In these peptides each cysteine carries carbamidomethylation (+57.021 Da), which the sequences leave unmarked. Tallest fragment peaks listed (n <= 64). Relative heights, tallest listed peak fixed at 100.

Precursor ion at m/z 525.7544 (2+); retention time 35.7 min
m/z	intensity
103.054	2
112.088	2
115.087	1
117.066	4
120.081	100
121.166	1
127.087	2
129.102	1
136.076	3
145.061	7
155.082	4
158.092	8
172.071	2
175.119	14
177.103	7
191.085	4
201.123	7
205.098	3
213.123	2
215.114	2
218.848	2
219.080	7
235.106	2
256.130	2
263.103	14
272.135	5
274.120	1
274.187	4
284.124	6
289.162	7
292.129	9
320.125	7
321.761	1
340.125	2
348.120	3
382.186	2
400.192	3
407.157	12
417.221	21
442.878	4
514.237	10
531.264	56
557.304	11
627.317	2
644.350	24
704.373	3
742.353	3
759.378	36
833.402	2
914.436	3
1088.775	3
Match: SGFDINGAGGR 99%
Mods: none
Molecular formula: C43H67N15O16
Theoretical neutral mass: 1049.4890 Da
Precursor mass error: +5.0 ppm
Intensity explained: 82%
Bonds covered: 7 of 10
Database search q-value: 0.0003
Observed mass: 1049.494 Da
Stretches of unproven order: S1-G2, G7-A8
Fragment annotation:
mz,ion
120.081,F immonium
531.264,y6
759.378,y8
644.350,y7
417.221,y5
175.119,y1
263.103,internal FD
407.157,b4
514.237,y6-NH3
292.129,b3
158.092,y1-NH3
145.061,b2
177.103,internal GF-CO
320.125,internal GFD
289.162,y3
272.135,y3-NH3
117.066,a2
742.353,y8-NH3
400.192,y5-NH3
205.098,internal GF
172.071,internal NG
235.106,internal FD-CO
627.317,y7-NH3
215.114,y2-NH3
112.088,R-NH3 immonium
274.120,b3-H2O

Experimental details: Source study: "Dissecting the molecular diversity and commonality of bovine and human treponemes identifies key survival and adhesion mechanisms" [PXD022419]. Conditions of this sample: material: cell pellet. The proteins had been digested by trypsin. The experiment used Q Exactive as its mass spectrometer.